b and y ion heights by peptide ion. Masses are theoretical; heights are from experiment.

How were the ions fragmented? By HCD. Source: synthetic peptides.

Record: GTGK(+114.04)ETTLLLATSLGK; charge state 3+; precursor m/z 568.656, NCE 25
[147.113 3] [y1]  [159.076 3] [b2]  [204.134 5] [y2]  [317.218 4] [y3]  [345.213 10] [y7++]  [395.190 2] [b7++]
[401.755 8] [y8++]  [404.250 10] [y4]  [451.733 12] [b8++]  [458.236 3] [b4]  [458.297 3] [y9++]  [505.298 39] [y5]
[508.275 19] [b9++]  [564.817 9] [b10++]  [576.335 100] [y6]  [587.278 4] [b5]  [600.335 3] [b11++]  [650.859 1] [b12++]
[688.326 5] [b6]  [689.419 95] [y7]  [694.375 1] [b13++]  [773.446 8] [y14++]  [789.374 18] [b7]  [802.503 37] [y8]
[902.458 54] [b8]  [915.587 6] [y9]  [1015.542 38] [b9]  [1128.626 2] [b10]

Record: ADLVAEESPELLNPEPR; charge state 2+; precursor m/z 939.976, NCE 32
[175.119 6] [y1]  [187.071 7] [b2]  [272.172 60] [y2]  [300.155 100] [b3]  [399.224 27] [b4]  [401.214 3] [y3]
[470.261 10] [b5]  [498.267 52] [y4]  [532.790 3] [y9++]  [599.304 8] [b6]  [612.310 43] [y5]  [725.394 16] [y6]
[728.346 5] [b7]  [815.378 3] [b8]  [838.478 14] [y7]  [967.521 4] [y8]  [1041.474 1] [b10]  [1064.573 89] [y9]
[1151.605 56] [y10]  [1280.648 33] [y11]  [1409.691 27] [y12]  [1480.728 42] [y13]  [1579.796 3] [y14]

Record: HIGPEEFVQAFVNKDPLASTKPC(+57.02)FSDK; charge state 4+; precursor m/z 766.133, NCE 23
[251.150 75] [b2]  [675.840 50] [y12++]  [753.324 50] [y6]  [810.378 25] [b7]  [856.426 50] [b15++]  [937.793 100] [y25+++]
[977.491 25] [y17++]

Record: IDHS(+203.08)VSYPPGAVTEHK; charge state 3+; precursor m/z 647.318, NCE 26
[147.113 2] [y1]  [229.118 2] [b2]  [284.172 12] [y2]  [366.177 15] [b3]  [419.725 4] [y8++]  [468.251 72] [y9++]
[514.262 9] [y4]  [613.330 7] [y5]  [741.389 10] [y7]  [838.442 47] [y8]  [935.495 100] [y9]  [1098.558 13] [y10]
[1185.590 29] [y11]  [1284.658 4] [y12]

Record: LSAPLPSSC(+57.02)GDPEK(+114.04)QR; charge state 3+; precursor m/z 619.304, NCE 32
[175.119 5] [y1]  [201.123 28] [b2]  [303.178 6] [y2]  [369.213 2] [b4]  [386.209 28] [y5++]  [545.315 12] [y3]
[595.765 7] [y9++]  [639.281 5] [y10++]  [674.358 8] [y4]  [687.807 100] [y11++]  [744.349 9] [y12++]  [771.411 88] [y5]
[792.875 11] [y13++]  [828.394 4] [y14++]  [886.438 7] [y6]  [943.459 16] [y7]  [1103.490 10] [y8]  [1190.522 11] [y9]
[1277.554 10] [y10]  [1374.607 22] [y11]

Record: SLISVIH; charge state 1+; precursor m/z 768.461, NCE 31
[156.077 100] [y1]  [201.123 42] [b2]  [269.161 89] [y2]  [314.207 30] [b3]  [368.229 8] [y3]  [401.239 32] [b4]
[455.261 33] [y4]  [500.308 20] [b5]  [568.345 6] [y5]  [613.392 7] [b6]

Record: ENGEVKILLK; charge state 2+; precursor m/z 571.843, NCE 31
[147.113 100] [y1]  [260.197 42] [y2]  [373.281 21] [y3]  [430.157 5] [b4]  [450.300 22] [y8++]  [486.365 20] [y4]
[507.321 39] [y9++]  [614.460 33] [y5]  [713.528 39] [y6]  [770.404 8] [b7]  [883.488 8] [b8]  [899.592 42] [y8]
[996.572 9] [b9]

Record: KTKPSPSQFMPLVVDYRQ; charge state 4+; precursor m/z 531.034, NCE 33
[147.076 36] [y1]  [230.150 7] [b2]  [303.178 4] [y2]  [334.519 1] [b9+++]  [340.672 9] [y5++]  [358.245 3] [b3]
[378.199 3] [b10+++]  [410.550 2] [b11+++]  [427.740 13] [b8++]  [446.748 2] [y7++]  [466.241 100] [y3]  [495.274 5] [y8++]
[501.274 55] [b9++]  [542.330 1] [b5]  [566.795 69] [b10++]  [581.268 87] [y4]  [615.321 23] [b11++]  [631.329 2] [y16+++]
[671.863 45] [b12++]  [680.336 79] [y5]  [721.397 13] [b13++]  [779.405 31] [y6]  [854.473 3] [b8]  [892.489 5] [y7]
[989.541 6] [y8]  [1001.541 4] [b9]  [1132.582 7] [b10]

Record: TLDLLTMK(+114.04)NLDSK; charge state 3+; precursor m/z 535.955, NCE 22
[147.113 2] [y1]  [215.139 22] [b2]  [234.145 8] [y2]  [330.166 6] [b3]  [349.172 3] [y3]  [409.722 3] [y6++]
[443.250 5] [b4]  [462.256 2] [y4]  [475.242 4] [y7++]  [525.766 10] [y8++]  [576.299 6] [y5]  [582.308 12] [y9++]
[638.850 8] [y10++]  [657.382 2] [b6]  [686.861 3] [b11++]  [696.364 100] [y11++]  [752.906 9] [y12++]  [818.437 5] [y6]
[949.477 4] [y7]  [1050.525 6] [y8]  [1163.609 1] [y9]